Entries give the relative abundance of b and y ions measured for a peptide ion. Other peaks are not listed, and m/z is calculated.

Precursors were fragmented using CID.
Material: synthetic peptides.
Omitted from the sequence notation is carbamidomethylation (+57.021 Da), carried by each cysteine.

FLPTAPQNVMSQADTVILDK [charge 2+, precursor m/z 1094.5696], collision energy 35
375.224 <1> y3 | 488.308 <4> y4 | 530.297 <5> b5 | 660.347 <1> y12++ | 688.424 <4> y6 |
803.451 <2> y7 | 829.925 <14> y15++ | 865.443 <4> y16++ | 869.452 <1> b8 | 874.488 <4> y8 |
964.493 <100> y18++ | 968.520 <3> b9 | 1002.547 <2> y9 | 1220.619 <11> y11 | 1314.651 <2> b12 |
1319.688 <5> y12 | 1385.688 <1> b13 | 1433.730 <4> y13 | 1500.715 <2> b14 | 1601.763 <2> b15 |
1658.842 <42> y15 | 1700.831 <5> b16 | 1729.879 <2> y16 | 1813.915 <3> b17 | 1927.979 <2> y18

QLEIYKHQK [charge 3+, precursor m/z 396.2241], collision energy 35
206.619 <17> y3++ | 352.198 <67> y5++ | 408.740 <100> y6++ | 412.230 <33> y3 | 473.261 <67> y7++ |
520.780 <67> b8++ | 529.803 <33> y8++

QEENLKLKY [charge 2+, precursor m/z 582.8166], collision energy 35
182.081 <22> y1 | 258.108 <10> b2 | 310.176 <47> y2 | 371.690 <10> b6++ | 387.151 <8> b3 |
389.745 <12> y6++ | 423.260 <35> y3 | 428.232 <4> b7++ | 454.266 <14> y7++ | 492.280 <100> b8++ |
501.194 <33> b4 | 518.787 <10> y8++ | 551.355 <61> y4 | 614.278 <12> b5 | 664.439 <12> y5 |
742.373 <12> b6 | 778.482 <16> y6 | 855.457 <35> b7 | 907.525 <31> y7 | 983.552 <12> b8

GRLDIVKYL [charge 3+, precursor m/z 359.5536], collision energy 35
132.102 <3> y1 | 214.130 <1> b2 | 221.624 <5> b4++ | 261.668 <50> y4++ | 278.166 <67> b5++ |
295.165 <3> y2 | 318.210 <24> y5++ | 327.214 <39> b3 | 391.748 <2> b7++ | 423.260 <65> y3 |
432.265 <12> y7++ | 442.241 <29> b4 | 473.279 <37> b8++ | 522.329 <100> y4 | 555.325 <34> b5 |
635.413 <3> y5

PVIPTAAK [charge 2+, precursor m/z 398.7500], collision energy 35
147.113 <1> y1 | 197.128 <57> b2 | 310.213 <25> b3 | 390.235 <2> y4 | 487.287 <75> y5 |
579.350 <1> b6 | 600.372 <100> y6 | 650.387 <4> b7 | 699.440 <13> y7

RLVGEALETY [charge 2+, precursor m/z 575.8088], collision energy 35
182.081 <14> y1 | 270.192 <1> b2 | 283.129 <42> y2 | 369.261 <8> b3 | 370.227 <4> b7++ |
412.171 <12> y3 | 426.282 <1> b4 | 434.748 <14> b8++ | 485.272 <100> b9++ | 525.255 <9> y4 |
555.325 <15> b5 | 596.293 <7> y5 | 626.362 <15> b6 | 739.446 <42> b7 | 782.357 <5> y7 |
868.489 <89> b8 | 881.425 <3> y8 | 969.536 <51> b9

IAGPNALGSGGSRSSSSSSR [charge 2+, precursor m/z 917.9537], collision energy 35
349.183 <3> y3 | 436.215 <33> y4 | 453.246 <10> b5 | 523.247 <17> y5 | 524.283 <23> b6 |
571.263 <7> y12++ | 599.774 <20> y13++ | 610.279 <23> y6 | 637.367 <13> b7 | 656.834 <17> b15++ |
691.835 <30> y15++ | 694.388 <7> b8 | 697.311 <63> y7 | 743.866 <7> b17++ | 748.856 <7> y16++ |
781.420 <10> b9 | 787.382 <3> b18++ | 797.382 <17> y17++ | 825.893 <73> y18++ | 830.898 <10> b19++ |
838.442 <10> b10 | 853.412 <57> y8 | 861.412 <30> y19++ | 895.463 <20> b11 | 997.466 <7> y10 |
1054.487 <7> y11 | 1138.596 <100> b13 | 1198.541 <17> y13 | 1225.628 <10> b14 | 1311.625 <3> y14 |
1312.660 <10> b15 | 1382.662 <7> y15 | 1399.692 <7> b16 | 1486.724 <7> b17 | 1573.756 <10> b18 |
1660.789 <33> b19